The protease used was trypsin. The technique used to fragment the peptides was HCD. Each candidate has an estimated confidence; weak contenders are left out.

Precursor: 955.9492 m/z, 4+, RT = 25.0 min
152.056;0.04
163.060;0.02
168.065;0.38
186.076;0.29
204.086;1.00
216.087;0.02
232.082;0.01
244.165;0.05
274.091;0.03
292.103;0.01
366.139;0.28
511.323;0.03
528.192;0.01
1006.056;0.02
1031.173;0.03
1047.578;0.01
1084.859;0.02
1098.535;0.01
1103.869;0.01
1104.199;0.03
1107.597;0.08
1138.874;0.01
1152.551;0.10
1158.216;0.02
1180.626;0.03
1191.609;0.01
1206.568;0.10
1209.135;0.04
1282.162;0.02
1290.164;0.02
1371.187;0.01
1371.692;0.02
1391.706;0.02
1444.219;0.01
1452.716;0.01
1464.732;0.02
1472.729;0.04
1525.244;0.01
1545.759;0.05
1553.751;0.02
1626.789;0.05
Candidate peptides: no confident match
Neutral mass: 3819.768 Da